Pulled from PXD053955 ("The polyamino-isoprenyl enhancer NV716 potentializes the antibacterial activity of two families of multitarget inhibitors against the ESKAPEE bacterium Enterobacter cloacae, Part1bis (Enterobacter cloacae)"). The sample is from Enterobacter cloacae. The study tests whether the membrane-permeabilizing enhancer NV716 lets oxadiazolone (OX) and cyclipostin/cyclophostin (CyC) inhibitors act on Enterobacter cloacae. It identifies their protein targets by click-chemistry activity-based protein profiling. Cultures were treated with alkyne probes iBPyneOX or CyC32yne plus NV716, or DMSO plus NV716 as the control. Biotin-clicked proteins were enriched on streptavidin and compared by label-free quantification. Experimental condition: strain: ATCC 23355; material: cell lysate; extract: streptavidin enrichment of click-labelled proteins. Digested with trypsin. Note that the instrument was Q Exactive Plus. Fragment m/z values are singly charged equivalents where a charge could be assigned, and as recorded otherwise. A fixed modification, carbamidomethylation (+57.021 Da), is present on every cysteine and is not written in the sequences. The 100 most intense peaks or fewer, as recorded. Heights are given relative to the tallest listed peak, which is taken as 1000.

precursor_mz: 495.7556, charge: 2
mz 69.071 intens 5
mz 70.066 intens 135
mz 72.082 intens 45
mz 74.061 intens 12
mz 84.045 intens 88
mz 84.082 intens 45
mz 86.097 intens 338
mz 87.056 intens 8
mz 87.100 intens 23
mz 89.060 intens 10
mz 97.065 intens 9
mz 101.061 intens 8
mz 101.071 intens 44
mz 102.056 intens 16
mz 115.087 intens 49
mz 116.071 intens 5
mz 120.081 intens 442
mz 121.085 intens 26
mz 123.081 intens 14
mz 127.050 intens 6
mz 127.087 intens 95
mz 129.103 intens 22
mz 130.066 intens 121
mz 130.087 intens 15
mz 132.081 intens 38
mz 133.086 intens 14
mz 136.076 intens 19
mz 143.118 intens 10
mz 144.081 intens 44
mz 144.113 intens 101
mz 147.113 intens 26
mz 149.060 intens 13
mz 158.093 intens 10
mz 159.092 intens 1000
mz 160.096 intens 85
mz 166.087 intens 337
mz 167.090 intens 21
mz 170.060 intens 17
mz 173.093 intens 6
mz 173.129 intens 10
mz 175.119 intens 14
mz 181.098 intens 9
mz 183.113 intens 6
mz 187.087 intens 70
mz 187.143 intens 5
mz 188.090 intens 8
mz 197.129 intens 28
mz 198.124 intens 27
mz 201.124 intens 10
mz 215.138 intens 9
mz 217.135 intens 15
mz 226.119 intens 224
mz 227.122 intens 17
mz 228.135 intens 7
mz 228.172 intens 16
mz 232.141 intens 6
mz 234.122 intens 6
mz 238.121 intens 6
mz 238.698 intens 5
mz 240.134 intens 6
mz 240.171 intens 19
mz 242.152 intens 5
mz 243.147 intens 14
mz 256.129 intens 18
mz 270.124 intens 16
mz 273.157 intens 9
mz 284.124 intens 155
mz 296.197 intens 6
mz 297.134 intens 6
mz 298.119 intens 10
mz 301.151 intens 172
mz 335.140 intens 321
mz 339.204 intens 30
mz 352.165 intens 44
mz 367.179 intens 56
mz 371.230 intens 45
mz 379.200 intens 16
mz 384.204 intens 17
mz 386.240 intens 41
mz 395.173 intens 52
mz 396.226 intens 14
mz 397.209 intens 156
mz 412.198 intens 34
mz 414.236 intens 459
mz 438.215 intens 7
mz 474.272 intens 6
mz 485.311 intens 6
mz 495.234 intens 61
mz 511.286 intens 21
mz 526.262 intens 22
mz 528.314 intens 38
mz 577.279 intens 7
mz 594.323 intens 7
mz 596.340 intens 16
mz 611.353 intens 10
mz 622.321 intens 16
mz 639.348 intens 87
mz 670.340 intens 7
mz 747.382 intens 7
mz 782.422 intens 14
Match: not identified
Neutral mass: 989.497 Da